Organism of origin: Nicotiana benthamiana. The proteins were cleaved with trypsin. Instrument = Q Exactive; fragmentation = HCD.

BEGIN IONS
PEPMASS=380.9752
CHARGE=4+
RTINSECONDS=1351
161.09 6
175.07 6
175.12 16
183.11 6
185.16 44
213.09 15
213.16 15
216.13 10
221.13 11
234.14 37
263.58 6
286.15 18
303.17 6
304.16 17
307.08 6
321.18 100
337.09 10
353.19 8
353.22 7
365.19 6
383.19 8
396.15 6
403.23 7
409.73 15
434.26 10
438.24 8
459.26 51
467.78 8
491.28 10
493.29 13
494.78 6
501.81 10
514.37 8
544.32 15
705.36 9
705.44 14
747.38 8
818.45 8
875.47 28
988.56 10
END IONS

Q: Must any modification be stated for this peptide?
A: No, none to report.

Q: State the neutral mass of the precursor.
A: With 1.00728 as the proton mass, (m/z − 1.00728) × 4 = 1519.872 Da.

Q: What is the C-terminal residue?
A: Lysine, written K.

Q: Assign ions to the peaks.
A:
  234.14 y_2 +SK
  321.18 y_3 +S
  161.09 y_3^2
  434.26 y_4 +I
  491.28 y_5 +G
  213.16 b_2 +VL
  705.44 b_6
  353.22 b_6^2
  459.26 b_8^2 +PD
  544.32 b_10^2 +IG
  216.13 y_2-18
  303.17 y_3-18
  185.16 a_2
  175.07 internal-SS
  213.09 internal-PD
  365.19 internal-QVH
  383.19 internal-PDIG
  493.29 internal-KQVH

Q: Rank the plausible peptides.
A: VLKQVHPDIGISSK
Assignment confidence: secure
Alternatives: none in contention

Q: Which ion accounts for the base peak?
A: m/z 321.18: y_3, the last 3 residues (SSK), charge 1+.

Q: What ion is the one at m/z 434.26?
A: Peak m/z 434.26 -> y_4: the last 4 residues (ISSK), charge 1+.

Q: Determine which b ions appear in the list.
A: b2, b6, b8 and b10.

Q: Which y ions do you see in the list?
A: y2, y3, y4 and y5.